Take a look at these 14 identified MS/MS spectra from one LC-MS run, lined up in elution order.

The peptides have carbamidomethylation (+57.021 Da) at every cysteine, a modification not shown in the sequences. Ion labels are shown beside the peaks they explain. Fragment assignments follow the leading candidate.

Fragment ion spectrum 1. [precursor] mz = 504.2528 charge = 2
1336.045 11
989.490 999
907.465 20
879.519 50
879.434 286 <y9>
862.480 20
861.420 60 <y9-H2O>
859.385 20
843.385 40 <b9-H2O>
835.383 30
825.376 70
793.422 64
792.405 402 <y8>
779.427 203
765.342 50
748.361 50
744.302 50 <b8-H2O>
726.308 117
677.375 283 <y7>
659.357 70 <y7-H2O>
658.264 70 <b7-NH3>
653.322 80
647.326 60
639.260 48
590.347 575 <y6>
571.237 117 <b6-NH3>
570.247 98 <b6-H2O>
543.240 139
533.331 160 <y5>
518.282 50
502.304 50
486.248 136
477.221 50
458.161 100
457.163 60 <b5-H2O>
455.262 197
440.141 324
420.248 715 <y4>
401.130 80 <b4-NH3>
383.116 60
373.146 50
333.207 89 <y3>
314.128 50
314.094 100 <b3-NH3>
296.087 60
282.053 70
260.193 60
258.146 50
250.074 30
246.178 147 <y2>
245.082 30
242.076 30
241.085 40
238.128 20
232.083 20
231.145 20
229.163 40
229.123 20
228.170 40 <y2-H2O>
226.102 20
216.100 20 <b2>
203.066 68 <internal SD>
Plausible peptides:
1. QSDSGISSVK, 99%
Explained intensity: 49%
Backbone bonds with an ion: 8 of 9

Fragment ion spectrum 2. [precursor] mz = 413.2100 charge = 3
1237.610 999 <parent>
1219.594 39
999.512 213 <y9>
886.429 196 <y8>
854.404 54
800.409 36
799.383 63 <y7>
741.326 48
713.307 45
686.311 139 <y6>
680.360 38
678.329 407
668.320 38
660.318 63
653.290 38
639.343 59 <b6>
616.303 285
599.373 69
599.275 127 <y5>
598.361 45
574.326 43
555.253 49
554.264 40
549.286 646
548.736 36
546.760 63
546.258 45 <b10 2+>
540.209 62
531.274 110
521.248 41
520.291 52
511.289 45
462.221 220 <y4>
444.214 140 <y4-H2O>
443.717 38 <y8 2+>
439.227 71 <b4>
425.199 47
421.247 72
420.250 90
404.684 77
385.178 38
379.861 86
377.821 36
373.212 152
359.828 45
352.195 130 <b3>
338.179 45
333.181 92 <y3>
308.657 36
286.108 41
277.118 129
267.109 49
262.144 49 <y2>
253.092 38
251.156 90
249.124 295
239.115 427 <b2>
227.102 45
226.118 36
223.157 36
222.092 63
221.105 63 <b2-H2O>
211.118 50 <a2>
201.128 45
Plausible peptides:
1. THLSLSHEADK, 99%
Explained intensity: 44%
Backbone bonds with an ion: 9 of 10

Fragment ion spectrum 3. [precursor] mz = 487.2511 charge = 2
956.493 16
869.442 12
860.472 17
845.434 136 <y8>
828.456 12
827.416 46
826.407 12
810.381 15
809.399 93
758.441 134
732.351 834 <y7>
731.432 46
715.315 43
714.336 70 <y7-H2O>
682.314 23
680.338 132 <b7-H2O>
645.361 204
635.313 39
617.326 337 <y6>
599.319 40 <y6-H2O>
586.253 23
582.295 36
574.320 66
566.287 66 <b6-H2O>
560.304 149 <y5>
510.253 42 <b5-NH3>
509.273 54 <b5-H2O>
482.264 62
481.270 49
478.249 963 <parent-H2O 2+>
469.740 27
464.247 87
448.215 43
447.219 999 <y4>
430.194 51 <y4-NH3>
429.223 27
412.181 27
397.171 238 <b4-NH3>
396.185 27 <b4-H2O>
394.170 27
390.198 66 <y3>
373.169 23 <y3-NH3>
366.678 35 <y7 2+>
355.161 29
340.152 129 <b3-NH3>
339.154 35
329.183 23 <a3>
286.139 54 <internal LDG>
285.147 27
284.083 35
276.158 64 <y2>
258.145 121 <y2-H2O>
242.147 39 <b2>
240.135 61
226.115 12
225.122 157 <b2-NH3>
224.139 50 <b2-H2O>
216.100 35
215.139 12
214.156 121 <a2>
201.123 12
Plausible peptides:
1. QLDGLGNEK, 99%
Explained intensity: 78%
Backbone bonds with an ion: 7 of 8

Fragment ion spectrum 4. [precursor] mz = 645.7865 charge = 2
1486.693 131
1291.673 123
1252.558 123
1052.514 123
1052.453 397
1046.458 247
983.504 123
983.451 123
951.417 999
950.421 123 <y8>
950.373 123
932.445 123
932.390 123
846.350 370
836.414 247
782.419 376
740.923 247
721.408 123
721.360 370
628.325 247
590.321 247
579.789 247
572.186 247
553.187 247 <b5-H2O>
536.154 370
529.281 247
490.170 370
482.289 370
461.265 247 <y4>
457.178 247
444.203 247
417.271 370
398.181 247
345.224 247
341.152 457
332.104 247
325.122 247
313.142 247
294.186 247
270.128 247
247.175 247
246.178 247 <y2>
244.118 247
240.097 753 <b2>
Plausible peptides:
1. [Gln->pyro-Glu]-QQTDDMQNTVK, 90%
Explained intensity: 13%
Backbone bonds with an ion: 4 of 10

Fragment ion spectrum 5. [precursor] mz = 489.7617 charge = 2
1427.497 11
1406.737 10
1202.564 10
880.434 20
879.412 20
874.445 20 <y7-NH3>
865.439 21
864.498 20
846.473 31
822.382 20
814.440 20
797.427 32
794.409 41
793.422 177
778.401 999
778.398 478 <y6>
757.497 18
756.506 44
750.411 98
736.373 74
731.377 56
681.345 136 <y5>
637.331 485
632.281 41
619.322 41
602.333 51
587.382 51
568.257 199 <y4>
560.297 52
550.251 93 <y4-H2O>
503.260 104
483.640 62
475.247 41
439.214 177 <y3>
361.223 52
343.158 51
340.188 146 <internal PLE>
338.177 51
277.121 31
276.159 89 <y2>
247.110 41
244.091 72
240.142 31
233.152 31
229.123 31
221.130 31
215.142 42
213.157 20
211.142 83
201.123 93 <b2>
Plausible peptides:
1. SLPLEYEK, 99%
Explained intensity: 31%
Backbone bonds with an ion: 5 of 7

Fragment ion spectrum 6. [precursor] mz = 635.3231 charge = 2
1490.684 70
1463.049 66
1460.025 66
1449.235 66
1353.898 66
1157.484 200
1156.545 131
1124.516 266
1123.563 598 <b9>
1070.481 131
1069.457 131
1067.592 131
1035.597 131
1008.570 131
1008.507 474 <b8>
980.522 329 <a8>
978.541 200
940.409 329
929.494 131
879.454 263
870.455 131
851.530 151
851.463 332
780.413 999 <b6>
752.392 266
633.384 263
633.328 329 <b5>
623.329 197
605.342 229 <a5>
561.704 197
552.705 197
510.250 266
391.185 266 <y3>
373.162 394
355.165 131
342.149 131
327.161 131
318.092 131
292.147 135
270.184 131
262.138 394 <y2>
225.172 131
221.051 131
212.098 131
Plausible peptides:
1. RIAYEFVEDK, 90%
Explained intensity: 37%
Backbone bonds with an ion: 5 of 9

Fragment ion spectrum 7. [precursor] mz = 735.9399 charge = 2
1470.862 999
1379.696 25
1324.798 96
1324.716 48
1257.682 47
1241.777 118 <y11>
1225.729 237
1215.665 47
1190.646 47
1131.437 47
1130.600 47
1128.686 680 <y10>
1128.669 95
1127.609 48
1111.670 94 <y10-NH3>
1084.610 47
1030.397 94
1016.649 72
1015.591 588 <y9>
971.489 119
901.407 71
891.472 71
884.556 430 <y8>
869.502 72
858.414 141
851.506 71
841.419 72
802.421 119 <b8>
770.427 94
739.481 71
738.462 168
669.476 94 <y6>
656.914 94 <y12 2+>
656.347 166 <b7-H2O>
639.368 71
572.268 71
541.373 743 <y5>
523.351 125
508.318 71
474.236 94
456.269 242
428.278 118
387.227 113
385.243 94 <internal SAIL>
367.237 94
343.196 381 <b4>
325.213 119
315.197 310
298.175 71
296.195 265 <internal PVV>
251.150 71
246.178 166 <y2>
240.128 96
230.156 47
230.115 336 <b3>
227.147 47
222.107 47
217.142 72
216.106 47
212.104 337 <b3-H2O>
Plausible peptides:
1. ASAILMSQKPVVVK, 99%
Explained intensity: 49%
Backbone bonds with an ion: 8 of 13

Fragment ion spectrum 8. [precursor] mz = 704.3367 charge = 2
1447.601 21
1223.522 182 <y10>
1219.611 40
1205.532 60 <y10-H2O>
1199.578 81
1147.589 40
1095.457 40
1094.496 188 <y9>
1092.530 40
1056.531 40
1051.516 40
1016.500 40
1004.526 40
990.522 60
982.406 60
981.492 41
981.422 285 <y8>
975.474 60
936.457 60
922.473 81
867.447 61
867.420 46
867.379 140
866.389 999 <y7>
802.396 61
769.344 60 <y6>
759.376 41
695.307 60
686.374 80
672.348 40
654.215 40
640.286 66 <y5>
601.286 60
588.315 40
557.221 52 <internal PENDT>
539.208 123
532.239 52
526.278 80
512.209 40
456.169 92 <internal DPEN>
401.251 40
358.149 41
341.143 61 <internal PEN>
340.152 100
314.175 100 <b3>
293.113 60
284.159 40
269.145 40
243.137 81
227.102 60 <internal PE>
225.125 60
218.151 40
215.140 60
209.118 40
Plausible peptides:
1. ALELDPENDTYK, 99%
Explained intensity: 48%
Backbone bonds with an ion: 6 of 11

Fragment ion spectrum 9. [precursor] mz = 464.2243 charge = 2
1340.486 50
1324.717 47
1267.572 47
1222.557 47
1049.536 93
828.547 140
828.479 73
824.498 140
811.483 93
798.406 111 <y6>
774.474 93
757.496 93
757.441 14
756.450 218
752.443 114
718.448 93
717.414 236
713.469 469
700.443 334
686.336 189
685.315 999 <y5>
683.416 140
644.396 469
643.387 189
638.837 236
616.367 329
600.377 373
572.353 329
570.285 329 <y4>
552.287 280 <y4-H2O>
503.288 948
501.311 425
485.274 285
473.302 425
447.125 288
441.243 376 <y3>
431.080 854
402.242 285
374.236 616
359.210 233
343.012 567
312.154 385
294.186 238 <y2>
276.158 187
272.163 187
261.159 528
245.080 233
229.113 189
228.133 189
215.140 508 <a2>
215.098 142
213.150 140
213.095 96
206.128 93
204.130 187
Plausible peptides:
1. EIDEFFK, 98%
Explained intensity: 19%
Backbone bonds with an ion: 5 of 6

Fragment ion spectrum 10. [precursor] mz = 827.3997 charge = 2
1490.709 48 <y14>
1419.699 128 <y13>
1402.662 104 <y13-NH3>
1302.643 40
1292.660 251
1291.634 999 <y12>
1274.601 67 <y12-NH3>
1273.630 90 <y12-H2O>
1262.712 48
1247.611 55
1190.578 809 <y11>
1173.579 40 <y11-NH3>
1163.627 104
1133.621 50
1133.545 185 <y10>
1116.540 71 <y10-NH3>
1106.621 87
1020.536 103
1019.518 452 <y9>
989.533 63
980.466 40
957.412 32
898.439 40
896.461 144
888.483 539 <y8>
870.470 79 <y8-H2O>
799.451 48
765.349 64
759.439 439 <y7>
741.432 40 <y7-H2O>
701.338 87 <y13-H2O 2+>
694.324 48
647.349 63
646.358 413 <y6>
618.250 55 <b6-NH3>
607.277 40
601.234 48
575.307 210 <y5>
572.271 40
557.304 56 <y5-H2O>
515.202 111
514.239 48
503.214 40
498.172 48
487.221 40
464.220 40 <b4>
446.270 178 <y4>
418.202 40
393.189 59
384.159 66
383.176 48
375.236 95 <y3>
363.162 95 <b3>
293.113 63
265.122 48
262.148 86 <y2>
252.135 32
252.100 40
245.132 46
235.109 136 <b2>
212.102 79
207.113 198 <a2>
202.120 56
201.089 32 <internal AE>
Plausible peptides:
1. YAQTGNMELAEALSR, 99%
Explained intensity: 72%
Backbone bonds with an ion: 13 of 14

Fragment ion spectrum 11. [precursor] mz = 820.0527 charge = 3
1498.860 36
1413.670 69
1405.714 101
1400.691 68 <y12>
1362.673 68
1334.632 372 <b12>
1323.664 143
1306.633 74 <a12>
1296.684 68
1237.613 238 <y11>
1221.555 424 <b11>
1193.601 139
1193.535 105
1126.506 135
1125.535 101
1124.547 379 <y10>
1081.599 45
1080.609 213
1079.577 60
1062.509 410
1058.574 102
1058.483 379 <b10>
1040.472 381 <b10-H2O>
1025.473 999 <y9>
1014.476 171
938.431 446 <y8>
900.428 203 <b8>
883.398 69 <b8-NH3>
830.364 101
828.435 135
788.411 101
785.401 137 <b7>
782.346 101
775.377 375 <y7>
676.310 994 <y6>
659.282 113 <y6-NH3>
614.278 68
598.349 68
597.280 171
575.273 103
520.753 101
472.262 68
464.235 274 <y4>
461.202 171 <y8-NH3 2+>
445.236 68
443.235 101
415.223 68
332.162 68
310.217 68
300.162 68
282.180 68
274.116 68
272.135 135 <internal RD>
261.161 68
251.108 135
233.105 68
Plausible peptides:
1. ASIRDNQDGTYLVSYVPDMTGR, 90%
Explained intensity: 62%
Backbone bonds with an ion: 10 of 21

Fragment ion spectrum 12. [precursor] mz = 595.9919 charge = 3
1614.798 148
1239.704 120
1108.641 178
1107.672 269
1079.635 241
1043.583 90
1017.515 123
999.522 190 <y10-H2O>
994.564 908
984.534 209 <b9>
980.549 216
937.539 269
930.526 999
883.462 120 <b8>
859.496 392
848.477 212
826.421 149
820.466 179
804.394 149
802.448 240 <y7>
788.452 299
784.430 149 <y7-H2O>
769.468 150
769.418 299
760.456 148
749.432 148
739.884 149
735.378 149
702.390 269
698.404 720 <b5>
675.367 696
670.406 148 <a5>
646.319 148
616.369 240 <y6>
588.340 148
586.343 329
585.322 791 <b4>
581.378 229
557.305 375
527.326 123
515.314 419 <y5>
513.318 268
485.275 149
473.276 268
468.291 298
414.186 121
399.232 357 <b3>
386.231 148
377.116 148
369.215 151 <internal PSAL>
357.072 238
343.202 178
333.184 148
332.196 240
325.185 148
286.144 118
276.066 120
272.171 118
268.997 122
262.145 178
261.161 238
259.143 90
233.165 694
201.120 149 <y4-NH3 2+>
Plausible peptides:
1. RLEWIAGGTWTPSALK, 90%
Explained intensity: 24%
Backbone bonds with an ion: 7 of 15

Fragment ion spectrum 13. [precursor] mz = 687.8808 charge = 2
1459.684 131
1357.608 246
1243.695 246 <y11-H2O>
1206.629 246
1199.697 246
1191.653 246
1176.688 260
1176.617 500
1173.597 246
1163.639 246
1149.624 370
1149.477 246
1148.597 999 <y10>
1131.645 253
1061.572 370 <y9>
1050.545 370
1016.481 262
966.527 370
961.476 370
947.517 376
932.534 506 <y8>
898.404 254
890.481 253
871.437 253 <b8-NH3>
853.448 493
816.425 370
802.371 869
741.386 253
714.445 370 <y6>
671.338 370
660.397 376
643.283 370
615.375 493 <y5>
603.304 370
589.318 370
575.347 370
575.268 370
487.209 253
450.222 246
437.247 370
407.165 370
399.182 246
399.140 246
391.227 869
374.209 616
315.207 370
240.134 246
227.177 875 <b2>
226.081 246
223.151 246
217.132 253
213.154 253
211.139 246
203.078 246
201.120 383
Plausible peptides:
1. LLSESMVQNLIK, 90%
Explained intensity: 21%
Backbone bonds with an ion: 5 of 11

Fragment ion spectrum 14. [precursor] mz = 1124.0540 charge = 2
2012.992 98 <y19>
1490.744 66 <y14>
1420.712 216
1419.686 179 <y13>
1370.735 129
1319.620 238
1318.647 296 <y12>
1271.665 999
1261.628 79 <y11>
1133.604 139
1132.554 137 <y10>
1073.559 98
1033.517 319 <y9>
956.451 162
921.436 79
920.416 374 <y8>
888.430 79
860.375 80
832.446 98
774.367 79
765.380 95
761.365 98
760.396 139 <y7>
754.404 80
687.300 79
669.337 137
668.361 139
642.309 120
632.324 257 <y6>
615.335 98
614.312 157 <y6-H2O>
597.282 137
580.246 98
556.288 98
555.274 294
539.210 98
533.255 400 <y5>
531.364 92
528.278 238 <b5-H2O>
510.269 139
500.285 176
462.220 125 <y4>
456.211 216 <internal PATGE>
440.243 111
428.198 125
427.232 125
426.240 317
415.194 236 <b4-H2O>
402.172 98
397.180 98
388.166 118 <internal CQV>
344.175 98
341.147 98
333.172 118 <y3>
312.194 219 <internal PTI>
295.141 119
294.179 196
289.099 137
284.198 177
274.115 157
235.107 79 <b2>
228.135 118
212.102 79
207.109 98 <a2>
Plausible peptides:
1. SFPTINPATGEVICQVAEADK, 99%
Explained intensity: 38%
Backbone bonds with an ion: 13 of 20

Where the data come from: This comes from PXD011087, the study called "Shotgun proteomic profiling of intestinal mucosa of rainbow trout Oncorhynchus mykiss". Sample species: Oncorhynchus mykiss. Rainbow trout were bath-exposed to Yersinia ruckeri biotype 1 (CSF007-82) or biotype 2 (A7959-11), or mock-exposed to sterile broth, and the posterior intestinal mucosa was sampled to profile proteome changes. Pools of three fish form three biological replicates per group; these runs are the information-dependent acquisition runs at 3 days post exposure. Enzymatic digestion was performed using trypsin. Instrument | TripleTOF 5600.